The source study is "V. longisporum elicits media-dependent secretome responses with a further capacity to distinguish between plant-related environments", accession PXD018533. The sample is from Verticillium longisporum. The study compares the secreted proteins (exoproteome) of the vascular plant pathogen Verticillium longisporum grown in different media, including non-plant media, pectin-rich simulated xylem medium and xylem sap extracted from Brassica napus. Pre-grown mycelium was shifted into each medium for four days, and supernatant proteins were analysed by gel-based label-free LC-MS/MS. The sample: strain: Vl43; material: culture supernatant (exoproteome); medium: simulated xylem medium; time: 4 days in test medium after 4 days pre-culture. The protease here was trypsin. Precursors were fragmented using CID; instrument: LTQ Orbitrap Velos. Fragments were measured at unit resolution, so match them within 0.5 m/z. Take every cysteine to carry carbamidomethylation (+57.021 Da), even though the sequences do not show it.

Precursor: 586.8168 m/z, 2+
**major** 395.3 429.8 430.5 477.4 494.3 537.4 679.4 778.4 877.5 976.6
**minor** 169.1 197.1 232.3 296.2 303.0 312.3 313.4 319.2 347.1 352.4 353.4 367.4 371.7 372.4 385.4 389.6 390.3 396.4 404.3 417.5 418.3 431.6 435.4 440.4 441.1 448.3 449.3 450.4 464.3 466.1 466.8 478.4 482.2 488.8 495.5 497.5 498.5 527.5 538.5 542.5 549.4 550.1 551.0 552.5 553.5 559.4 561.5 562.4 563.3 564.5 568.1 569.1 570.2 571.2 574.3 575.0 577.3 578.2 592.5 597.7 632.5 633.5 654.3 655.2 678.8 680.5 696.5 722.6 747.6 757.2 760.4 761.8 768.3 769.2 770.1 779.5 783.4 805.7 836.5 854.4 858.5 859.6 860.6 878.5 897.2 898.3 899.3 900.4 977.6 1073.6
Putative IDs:
1. VPVVVSDSASGR (confidence 0.99)
Modifications: none
Elemental formula: C49H85N15O18
Precursor mass error: -0.6 ppm
Precursor neutral mass: 1171.619 Da
Order not fixed by the main ion series: S6-D7, G11-R12
Peak identities: 169.1 = a2 | 197.1 = b2 | 232.3 = y2 | 296.2 = b3 | 319.2 = y3 | 367.4 = a4 | 390.3 = y4 | 395.3 = b4 | 396.4 = b4 iso1 | 430.5 = y9-H2O++ | 477.4 = y5 | 478.4 = y5 iso1 | 488.8 = y10++ | 494.3 = b5 | 495.5 = b5 iso1 | 537.4 = y11++ | 563.3 = b6-H2O | 574.3 = y6-H2O | 679.4 = y7 | 680.5 = y7 iso1 | 696.5 = b7 | 760.4 = y8-H2O | 778.4 = y8 | 779.5 = y8 iso1 | 783.4 = b8 | 854.4 = b9 | 877.5 = y9 | 878.5 = y9 iso1 | 976.6 = y10 | 977.6 = y10 iso1 | 1073.6 = y11